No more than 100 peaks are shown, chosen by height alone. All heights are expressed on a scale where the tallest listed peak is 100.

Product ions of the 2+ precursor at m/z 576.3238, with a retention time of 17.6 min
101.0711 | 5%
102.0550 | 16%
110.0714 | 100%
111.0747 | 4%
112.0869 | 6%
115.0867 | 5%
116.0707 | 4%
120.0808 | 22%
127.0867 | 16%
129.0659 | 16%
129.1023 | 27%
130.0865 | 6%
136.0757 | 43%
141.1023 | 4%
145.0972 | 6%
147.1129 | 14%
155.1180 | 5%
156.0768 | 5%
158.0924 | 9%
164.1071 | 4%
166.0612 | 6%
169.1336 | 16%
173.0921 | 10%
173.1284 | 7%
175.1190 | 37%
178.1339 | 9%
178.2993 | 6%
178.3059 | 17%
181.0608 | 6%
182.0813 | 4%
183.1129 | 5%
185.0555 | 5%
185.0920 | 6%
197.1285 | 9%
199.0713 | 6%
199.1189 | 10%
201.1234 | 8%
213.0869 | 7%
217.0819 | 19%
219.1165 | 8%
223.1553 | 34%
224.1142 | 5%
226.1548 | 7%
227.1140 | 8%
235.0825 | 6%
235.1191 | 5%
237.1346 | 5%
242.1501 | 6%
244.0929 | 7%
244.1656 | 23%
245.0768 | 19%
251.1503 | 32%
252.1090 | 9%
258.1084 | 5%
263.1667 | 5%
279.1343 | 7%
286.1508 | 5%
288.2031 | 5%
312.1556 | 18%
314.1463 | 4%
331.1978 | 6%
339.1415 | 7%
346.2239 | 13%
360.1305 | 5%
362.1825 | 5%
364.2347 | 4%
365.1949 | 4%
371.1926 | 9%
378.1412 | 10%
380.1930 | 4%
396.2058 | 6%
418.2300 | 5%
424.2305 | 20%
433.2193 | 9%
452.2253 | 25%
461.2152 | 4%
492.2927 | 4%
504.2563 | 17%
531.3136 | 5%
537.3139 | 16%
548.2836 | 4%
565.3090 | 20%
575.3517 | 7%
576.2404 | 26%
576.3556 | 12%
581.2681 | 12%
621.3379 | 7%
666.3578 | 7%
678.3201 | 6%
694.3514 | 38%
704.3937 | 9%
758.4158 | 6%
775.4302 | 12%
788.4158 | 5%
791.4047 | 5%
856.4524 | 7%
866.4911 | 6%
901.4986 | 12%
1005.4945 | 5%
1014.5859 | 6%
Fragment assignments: 147.1129 is y1, 244.1656 is y2, 331.1978 is y3, 418.2300 is y4, 531.3136 is y5, 788.4158 is y7, 901.4986 is y8, 1014.5859 is y9, 251.1503 is b2, 364.2347 is b3, 492.2927 is b4, 621.3379 is b5, 129.1023 is y1-H2O, 130.0865 is y1-NH3, 226.1548 is y2-H2O, 346.2239 is b3-H2O, 223.1553 is a2, 371.1926 is IQE internal, 101.0711 is Imm-Q, 102.0550 is Imm-E, 110.0714 is Imm-H, 111.0747 is Imm-H iso1
Putative IDs:
- HLIQELSSPK (0.99)
Modified residues: none
Chemical formula: C51H86N14O16
Calculated monoisotopic mass: 1150.6346 Da
Explained intensity: 31%
Cleavages seen: 9 of 9
From protein: VWFD domain-containing protein (O3P69_005901, A0AAW0U7J7)
Position in protein: 376-385
Organism: Scylla paramamosain
Observed mass: 1150.633 Da
Cleavage: one end was not made by the enzyme
Stretches of unproven order: none

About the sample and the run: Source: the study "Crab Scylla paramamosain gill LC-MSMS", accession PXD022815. The sample material stems from Scylla paramamosain. Protease for the digest: trypsin. Fragment spectra were generated by HCD and measured on Orbitrap Fusion Lumos.